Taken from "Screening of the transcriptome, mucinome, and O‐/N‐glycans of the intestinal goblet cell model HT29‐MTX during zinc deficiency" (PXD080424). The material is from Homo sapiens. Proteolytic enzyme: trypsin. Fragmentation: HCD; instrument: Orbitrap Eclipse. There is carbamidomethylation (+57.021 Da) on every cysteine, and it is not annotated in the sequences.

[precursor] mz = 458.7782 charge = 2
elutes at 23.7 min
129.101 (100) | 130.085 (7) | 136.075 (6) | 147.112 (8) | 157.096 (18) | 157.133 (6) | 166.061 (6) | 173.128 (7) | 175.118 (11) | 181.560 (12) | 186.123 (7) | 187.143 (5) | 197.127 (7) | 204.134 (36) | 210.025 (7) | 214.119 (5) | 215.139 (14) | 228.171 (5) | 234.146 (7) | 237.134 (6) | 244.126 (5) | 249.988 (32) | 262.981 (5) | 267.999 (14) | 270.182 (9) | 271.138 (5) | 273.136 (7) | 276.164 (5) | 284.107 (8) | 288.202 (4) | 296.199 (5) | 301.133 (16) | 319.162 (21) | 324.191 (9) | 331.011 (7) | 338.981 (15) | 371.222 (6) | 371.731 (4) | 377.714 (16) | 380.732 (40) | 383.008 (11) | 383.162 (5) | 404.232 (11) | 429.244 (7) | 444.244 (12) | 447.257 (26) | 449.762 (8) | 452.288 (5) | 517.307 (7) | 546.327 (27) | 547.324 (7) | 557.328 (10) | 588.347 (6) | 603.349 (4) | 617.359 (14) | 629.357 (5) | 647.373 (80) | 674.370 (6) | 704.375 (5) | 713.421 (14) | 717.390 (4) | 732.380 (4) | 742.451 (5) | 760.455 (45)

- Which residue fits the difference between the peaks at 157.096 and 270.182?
  A residue mass of 113.084, that of leucine or isoleucine (L/I), matches the observed gap of 113.086.

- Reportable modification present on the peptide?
  No modification to report.

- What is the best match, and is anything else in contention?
  * GVITVKDGK, 0.99

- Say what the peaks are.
  129.101: a2
130.085: y1-NH3
147.112: y1
157.096: b2
186.123: y2-H2O
187.143: int IT-CO
197.127: int IT-H2O
204.134: y2
215.139: int IT
228.171: int VK
270.182: b3
319.162: y3
324.191: y6++
371.731: y7-H2O++
380.732: y7++
429.244: y4-H2O
444.244: int TVKD
447.257: y4
452.288: b5-H2O
546.327: y5
629.357: y6-H2O
647.373: y6
713.421: b7
742.451: y7-H2O
760.455: y7

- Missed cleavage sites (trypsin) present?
  n = 1; after K6.

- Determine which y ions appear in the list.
  y1, y2, y3, y4, y5, y6 and y7.

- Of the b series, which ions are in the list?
  b2, b3 and b7.

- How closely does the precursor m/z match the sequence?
  Computed m/z 458.7767, giving +3.2 ppm error.